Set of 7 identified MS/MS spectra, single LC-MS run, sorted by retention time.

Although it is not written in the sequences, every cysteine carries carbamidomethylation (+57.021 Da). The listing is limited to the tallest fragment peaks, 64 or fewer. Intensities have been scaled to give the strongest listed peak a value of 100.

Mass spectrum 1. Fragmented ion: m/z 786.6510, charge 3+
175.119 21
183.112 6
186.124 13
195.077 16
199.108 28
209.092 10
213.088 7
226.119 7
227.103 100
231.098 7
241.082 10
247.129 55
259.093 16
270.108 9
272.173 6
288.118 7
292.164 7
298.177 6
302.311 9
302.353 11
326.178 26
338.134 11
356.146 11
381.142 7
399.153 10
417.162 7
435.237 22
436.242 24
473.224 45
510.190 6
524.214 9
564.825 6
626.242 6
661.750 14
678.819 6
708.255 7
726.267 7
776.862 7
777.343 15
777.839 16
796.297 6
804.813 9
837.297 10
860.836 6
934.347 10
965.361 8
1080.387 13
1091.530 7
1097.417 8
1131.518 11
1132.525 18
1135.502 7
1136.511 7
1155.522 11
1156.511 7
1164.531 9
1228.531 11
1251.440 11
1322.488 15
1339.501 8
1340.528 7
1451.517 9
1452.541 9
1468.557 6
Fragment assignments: 213.09 [b2-17], 247.13 [y2], 270.11 [internal EGT-18], 288.12 [internal EGT], 338.13 [internal EEP-18], 356.15 [internal EEP], 417.16 [internal EGTE], 473.22 [y4], 661.75 [b12-17^2+], 708.26 [b6-17], 726.27 [b13-17^2+], 804.81 [b15-18^2+], 837.30 [b7-17], 934.35 [b17-17^2+], 965.36 [b8-17], 1080.39 [b9-17], 1097.42 [b9], 1251.44 [b11-17], 1322.49 [b12-17], 1468.56 [b13]
Peptide candidates: {"QTENHDEQDGNAEGTEEPEVE picked at isotope +1": "fairly confident, 90%"}

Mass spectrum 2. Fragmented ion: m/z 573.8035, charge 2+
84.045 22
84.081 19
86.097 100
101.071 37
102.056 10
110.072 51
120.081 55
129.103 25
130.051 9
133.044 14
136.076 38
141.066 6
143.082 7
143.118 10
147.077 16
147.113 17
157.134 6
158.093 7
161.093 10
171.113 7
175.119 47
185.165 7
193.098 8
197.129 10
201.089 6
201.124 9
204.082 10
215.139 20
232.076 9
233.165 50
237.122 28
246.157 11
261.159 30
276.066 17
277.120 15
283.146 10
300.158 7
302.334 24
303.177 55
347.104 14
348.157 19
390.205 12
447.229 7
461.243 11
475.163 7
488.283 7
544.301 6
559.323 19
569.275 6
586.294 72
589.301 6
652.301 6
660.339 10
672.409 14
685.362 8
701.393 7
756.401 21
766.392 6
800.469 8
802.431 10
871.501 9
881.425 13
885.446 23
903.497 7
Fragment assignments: 84.05 [Imm-E-18], 86.10 [Imm-L/I], 101.07 [Imm-Q], 102.06 [Imm-E], 120.08 [Imm-F], 143.12 [internal AV-28], 158.09 [y1-17], 171.11 [internal AV], 175.12 [y1], 197.13 [internal VP], 201.09 [internal EA], 233.17 [a2], 261.16 [b2], 277.12 [internal FE], 300.16 [internal EAV], 303.18 [y2], 348.16 [internal FEA], 390.21 [b3], 461.24 [b4], 569.28 [y5-17], 586.29 [y5], 685.36 [y6], 756.40 [y7], 885.45 [y8]
Peptide candidates: {"IFEAVPADQR picked at isotope +1": "confident, 99%"}

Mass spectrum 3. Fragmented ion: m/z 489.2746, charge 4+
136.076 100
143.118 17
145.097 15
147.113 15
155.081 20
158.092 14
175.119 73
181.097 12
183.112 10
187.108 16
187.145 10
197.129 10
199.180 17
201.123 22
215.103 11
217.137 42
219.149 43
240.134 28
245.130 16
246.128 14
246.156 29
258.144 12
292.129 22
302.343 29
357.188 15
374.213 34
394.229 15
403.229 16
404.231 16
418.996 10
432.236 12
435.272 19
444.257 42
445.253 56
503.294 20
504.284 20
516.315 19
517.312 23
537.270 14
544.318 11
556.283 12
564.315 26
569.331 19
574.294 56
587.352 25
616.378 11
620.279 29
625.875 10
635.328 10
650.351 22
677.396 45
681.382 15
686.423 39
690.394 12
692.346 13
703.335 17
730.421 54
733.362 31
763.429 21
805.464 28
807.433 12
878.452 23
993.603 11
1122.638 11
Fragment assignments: 158.09 [y1-17], 175.12 [y1], 240.13 [b2-18], 246.16 [y2], 258.14 [b2], 357.19 [y3-17], 374.21 [y3], 445.25 [y4], 504.28 [b9-17^2+], 556.28 [y5-18], 569.33 [b10^2+], 574.29 [y5], 625.88 [b11^2+], 681.38 [b12-18^2+], 690.39 [b12^2+], 703.34 [y6]
Peptide candidates: {"EKEVATIRPLLEEAQAR picked at isotope +1": "confident, 99%"}

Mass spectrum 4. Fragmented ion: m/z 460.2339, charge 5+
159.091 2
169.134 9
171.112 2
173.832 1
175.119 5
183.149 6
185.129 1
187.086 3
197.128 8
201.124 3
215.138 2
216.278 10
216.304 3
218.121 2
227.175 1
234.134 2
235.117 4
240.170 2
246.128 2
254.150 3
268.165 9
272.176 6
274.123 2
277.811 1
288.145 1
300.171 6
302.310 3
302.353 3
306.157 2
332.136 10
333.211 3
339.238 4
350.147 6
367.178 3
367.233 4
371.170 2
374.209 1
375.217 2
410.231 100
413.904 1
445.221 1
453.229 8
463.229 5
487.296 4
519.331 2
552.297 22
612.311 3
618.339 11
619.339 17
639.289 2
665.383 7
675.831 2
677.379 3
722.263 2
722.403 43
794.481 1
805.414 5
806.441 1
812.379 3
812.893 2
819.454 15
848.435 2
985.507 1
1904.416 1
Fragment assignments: 235.12 [b2], 332.14 [b3-18], 333.21 [y3], 350.15 [b3], 445.22 [b4-18], 463.23 [b4], 612.31 [b16^3+], 675.83 [y12^2+], 812.38 [y14^2+], 848.44 [y8], 985.51 [y9]
Peptide candidates: {"HPDIPICIHLDHGDTLESVK picked at isotope +1": "fairly confident, 90%"}

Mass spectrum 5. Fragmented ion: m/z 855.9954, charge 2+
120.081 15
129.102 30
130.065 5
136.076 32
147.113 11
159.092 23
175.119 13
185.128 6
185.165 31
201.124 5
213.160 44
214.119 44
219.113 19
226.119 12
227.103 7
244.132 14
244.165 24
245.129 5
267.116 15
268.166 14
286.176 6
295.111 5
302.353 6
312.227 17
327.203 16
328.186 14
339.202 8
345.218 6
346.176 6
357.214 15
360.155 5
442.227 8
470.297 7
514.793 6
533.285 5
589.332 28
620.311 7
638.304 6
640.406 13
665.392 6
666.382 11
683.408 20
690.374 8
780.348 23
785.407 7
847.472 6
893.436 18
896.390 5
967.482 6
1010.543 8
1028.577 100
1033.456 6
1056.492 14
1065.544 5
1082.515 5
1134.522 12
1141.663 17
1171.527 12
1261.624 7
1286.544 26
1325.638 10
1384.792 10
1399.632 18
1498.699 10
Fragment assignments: 120.08 [Imm-F], 129.10 [y1-18], 147.11 [y1], 214.12 [b2], 244.17 [y2], 327.20 [b3], 328.19 [y3-17], 339.20 [internal IPQ], 345.22 [y3], 346.18 [internal TPF], 357.21 [internal LDK], 442.23 [b4], 470.30 [internal LDKI], 514.79 [y9^2+], 589.33 [y5], 665.39 [b6-18], 666.38 [b6-17], 683.41 [b6], 690.37 [y6], 847.47 [parent-17^2+], 1028.58 [y9], 1141.66 [y10], 1384.79 [y12]
Peptide candidates: {"[Carbamyl]-AVLDKIPQLTPFTPK": "fairly confident, 85%", "another sequence or form": "doubtful, 15%"}
Mass error: +2.7 ppm

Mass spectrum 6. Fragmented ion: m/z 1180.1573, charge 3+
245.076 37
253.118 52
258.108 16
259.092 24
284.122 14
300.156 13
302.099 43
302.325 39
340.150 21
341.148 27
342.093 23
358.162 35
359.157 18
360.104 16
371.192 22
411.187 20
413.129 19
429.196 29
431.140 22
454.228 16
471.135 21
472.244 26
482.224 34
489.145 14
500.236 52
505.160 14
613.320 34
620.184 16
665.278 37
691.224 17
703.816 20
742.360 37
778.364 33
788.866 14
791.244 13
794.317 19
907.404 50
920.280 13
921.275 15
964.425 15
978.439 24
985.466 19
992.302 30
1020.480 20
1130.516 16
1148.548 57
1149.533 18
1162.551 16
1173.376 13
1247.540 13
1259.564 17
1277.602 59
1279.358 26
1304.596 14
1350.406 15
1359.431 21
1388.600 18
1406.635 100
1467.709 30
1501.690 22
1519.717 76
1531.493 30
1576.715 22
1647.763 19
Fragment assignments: 245.08 [b2], 253.12 [y2], 258.11 [internal GAE], 259.09 [internal EE], 300.16 [internal DLA], 302.10 [internal DGE], 340.15 [b3-18], 342.09 [internal EDD-18], 358.16 [b3], 359.16 [internal GAET], 360.10 [internal EDD], 371.19 [internal DLAA], 411.19 [b4-18], 429.20 [b4], 431.14 [internal EGED], 482.22 [b5-18], 489.15 [internal EEDD], 500.24 [b5], 613.32 [b6], 703.82 [b12^2+], 742.36 [b7], 788.87 [b14^2+], 985.47 [b9], 1130.52 [b10-18], 1148.55 [b10], 1259.56 [b11-18], 1277.60 [b11], 1388.60 [b12-18], 1406.64 [b12], 1501.69 [b13-18], 1519.72 [b13], 1576.72 [b14], 1647.76 [b15]
Peptide candidates: {"EDLAALEKDYEEIGAETLGDGEGEDM[Oxidation]EEDDAY picked at isotope +1": "fairly confident, 90%"}

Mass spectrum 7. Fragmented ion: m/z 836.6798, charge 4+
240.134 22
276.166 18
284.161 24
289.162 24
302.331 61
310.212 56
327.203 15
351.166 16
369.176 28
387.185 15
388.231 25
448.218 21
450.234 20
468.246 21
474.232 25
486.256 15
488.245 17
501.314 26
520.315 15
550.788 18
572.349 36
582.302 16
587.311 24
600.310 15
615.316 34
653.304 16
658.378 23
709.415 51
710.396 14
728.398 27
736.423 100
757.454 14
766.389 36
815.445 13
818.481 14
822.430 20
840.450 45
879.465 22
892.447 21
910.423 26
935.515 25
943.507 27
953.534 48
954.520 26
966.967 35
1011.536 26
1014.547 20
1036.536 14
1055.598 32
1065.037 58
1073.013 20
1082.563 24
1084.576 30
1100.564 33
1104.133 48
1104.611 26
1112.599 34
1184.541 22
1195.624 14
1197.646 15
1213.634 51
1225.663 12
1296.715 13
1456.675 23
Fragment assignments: 289.16 [y2], 310.21 [internal IPV], 327.20 [internal LVN], 369.18 [b4-18], 387.19 [b4], 388.23 [y3], 448.22 [y11^3+], 468.25 [b5-18], 486.26 [b5], 501.31 [y4], 550.79 [b10^2+], 572.35 [y5], 709.42 [y6], 822.43 [b8-18], 840.45 [b8], 910.42 [y15^2+], 935.52 [b9-18], 943.51 [b17^2+], 953.53 [b9], 966.97 [y16^2+], 1065.04 [b19^2+], 1082.56 [y9], 1100.56 [b10], 1195.62 [b11-18], 1213.63 [b11], 1456.68 [y12]
Peptide candidates: {"EGVTVKPEIM[Oxidation]IPVLFSENEMEIMHALVNR picked at isotope +2": "confident, 99%"}

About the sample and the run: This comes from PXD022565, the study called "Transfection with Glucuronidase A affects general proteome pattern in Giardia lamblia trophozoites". Material from Giardia duodenalis assemblage B was analysed. The study tests how stable transfection with a plasmid expressing a foreign gene (E. coli glucuronidase A, GusA, with a puromycin resistance marker) changes the whole proteome of Giardia lamblia WBC6 trophozoites. Untransfected and GusA-transfected trophozoites were compared by label-free shotgun proteomics with three biological replicates each and three repeat injections. The peptides result from digestion with trypsin. Instrument = Q Exactive HF; fragmentation = HCD.